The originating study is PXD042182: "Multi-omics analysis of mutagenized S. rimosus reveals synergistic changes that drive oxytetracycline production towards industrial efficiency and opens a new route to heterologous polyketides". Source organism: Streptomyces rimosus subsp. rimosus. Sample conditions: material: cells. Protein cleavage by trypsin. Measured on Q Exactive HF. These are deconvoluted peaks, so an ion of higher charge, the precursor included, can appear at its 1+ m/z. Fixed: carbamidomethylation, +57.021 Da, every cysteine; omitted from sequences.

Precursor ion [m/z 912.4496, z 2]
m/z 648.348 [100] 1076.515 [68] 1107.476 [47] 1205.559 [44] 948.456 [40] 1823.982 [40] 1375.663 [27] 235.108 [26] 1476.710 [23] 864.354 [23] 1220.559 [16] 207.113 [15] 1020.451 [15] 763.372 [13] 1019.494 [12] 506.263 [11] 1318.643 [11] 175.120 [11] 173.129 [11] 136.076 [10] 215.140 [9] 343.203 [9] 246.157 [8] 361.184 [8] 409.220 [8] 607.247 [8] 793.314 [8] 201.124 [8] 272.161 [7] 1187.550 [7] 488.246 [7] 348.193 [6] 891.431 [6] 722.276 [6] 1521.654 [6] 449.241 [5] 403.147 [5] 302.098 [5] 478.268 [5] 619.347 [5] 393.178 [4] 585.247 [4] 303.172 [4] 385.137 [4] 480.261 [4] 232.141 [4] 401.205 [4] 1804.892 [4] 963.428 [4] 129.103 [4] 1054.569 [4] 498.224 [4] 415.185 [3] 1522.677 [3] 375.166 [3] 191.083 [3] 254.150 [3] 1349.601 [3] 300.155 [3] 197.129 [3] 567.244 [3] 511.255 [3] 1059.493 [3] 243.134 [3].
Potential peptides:
  AYITGLEGAGQDPAAYAR (confidence 0.99)
Elemental formula: C80H122N22O27
Calculated monoisotopic mass: 1822.8850 Da
Source protein: Mycothiol S-conjugate amidase (mca1, A0ABY3Z157)
Species: Streptomyces rimosus
Assignments: immonium Y = 136.076 | y1 = 175.120 | internal IT-18 = 197.129 | a2 = 207.113 | internal IT = 215.140 | b2 = 235.108 | internal LE = 243.134 | y2 = 246.157 | internal ITG-18 = 254.150 | internal ITG = 272.161 | internal GLE = 300.155 | b3 = 348.193 | internal TGLE = 401.205 | y3 = 409.220 | b4 = 449.241 | a5 = 478.268 | y4 = 480.261 | b5-18 = 488.246 | b5 = 506.263 | b6 = 619.347 | y6 = 648.348 | y7 = 763.372 | y8 = 891.431 | y9 = 948.456 | y10 = 1019.494 | y11-17 = 1059.493 | y11 = 1076.515 | y12-18 = 1187.550 | y12 = 1205.559 | y13 = 1318.643 | y14 = 1375.663 | y15 = 1476.710